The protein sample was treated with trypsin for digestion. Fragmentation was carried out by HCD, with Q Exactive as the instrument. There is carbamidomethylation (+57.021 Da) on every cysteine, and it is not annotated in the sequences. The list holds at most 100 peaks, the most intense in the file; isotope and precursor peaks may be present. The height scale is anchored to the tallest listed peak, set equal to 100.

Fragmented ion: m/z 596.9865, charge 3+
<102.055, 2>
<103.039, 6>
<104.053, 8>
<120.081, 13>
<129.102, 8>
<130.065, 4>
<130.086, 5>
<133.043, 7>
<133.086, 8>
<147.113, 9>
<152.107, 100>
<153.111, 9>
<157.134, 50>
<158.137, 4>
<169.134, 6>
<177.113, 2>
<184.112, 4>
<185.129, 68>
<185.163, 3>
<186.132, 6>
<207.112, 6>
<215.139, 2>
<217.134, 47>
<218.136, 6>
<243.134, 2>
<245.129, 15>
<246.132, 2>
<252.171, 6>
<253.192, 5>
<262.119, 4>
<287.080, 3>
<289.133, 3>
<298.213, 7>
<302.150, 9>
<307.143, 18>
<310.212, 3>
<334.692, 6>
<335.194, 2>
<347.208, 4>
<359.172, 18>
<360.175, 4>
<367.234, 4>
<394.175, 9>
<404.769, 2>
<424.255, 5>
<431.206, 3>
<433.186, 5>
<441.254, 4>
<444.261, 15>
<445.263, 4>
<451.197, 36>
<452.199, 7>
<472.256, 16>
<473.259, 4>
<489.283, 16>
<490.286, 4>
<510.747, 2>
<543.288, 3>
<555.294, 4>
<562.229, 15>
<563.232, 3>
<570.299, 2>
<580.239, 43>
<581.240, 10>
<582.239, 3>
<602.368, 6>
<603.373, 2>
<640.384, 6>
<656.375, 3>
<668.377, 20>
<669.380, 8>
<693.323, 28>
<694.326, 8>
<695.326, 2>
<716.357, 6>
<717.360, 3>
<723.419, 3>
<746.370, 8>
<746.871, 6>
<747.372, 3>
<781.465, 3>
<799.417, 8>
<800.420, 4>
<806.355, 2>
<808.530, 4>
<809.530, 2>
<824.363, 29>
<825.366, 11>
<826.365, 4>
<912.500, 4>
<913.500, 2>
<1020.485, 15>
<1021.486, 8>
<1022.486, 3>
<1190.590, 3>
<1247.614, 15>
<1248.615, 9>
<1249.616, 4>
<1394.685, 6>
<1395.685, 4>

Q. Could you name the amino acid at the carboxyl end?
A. K (lysine).

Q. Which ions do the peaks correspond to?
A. [(102.055, "Imm-E"), (104.053, "Imm-M"), (120.081, "Imm-F"), (129.102, "y1-H2O"), (130.086, "y1-NH3"), (133.043, "Imm-C(cam)"), (147.113, "y1"), (157.134, "a2"), (158.137, "a2 isotope"), (185.129, "b2"), (186.132, "b2 isotope"), (215.139, "internal IE-CO"), (217.134, "internal PF-CO"), (218.136, "internal PF-CO isotope"), (243.134, "internal IE"), (245.129, "internal PF"), (246.132, "internal PF isotope"), (262.119, "internal FGG"), (289.133, "y2-H2O"), (298.213, "b3"), (302.150, "internal PFG"), (307.143, "y2"), (310.212, "internal IK(+68.03)"), (359.172, "internal PFGG"), (360.175, "internal PFGG isotope"), (367.234, "internal GIK(+68.03)"), (394.175, "y3"), (424.255, "internal GGIK(+68.03)"), (433.186, "y4-H2O"), (441.254, "internal IK(+68.03)M"), (451.197, "y4"), (452.199, "y4 isotope"), (472.256, "internal PFGGI"), (473.259, "internal PFGGI isotope"), (510.747, "y8(2+)"), (562.229, "y5-H2O"), (563.232, "y5-H2O isotope"), (570.299, "internal K(+68.03)MIE"), (580.239, "y5"), (581.240, "y5 isotope"), (582.239, "y5 2nd isotope"), (656.375, "b7"), (668.377, "internal PFGGIK(+68.03)"), (669.380, "internal PFGGIK(+68.03) isotope"), (693.323, "y6"), (694.326, "y6 isotope"), (695.326, "y6 2nd isotope"), (746.370, "y13(2+)"), (746.871, "y13(2+) isotope"), (747.372, "y13(2+) 2nd isotope"), (806.355, "y7-H2O"), (824.363, "y7"), (825.366, "y7 isotope"), (826.365, "y7 2nd isotope"), (1020.485, "y8"), (1021.486, "y8 isotope"), (1022.486, "y8 2nd isotope"), (1190.590, "y10"), (1247.614, "y11"), (1248.615, "y11 isotope"), (1249.616, "y11 2nd isotope"), (1394.685, "y12"), (1395.685, "y12 isotope")]

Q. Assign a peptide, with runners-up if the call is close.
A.
  ALIPFGGIK(+68.03)MIEGSCK (prob. 99%)

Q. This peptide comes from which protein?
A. Formate acetyltransferase 1 (pflB, P09373), residues 109 to 124.